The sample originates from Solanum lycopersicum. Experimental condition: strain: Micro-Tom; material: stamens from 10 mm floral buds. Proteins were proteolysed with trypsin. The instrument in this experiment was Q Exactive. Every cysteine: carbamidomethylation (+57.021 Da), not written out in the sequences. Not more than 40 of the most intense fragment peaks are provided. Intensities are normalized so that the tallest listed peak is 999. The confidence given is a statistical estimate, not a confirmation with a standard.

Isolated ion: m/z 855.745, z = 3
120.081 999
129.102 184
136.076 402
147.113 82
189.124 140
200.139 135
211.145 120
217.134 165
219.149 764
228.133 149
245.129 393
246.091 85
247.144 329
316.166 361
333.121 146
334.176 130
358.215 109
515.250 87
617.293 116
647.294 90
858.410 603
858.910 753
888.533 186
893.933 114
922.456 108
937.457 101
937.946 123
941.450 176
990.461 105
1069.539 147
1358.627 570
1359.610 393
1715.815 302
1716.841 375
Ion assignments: 147.113 y1 | 647.294 y5 | 922.456 y7 | 1069.539 y8 | 1358.627 y10 | 1715.815 y13 | 858.410 y13²⁺ | 893.933 y14²⁺ | 937.457 y15²⁺ | 247.144 b2 | 334.176 b3 | 129.102 y1-H2O | 515.250 y4-NH3 | 316.166 b3-H2O | 219.149 a2 | 200.139 internal-NL-CO | 217.134 internal-PF-CO | 228.133 internal-NL | 245.129 internal-PF | 246.091 internal-MN | 333.121 internal-SMN | 358.215 internal-PFI | 120.081 imm(F) | 858.910 y13²⁺ M+1
Leading candidate: VFSMNLSAPFICEFFKDQQEK
Certainty: 99%
Modifications: only the fixed ones
Theoretical neutral mass: 2564.2080 Da
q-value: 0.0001
Order taken from the database: V1-F2, M4-L6, P9-I11, C12-E13, F15-K16, D17-E20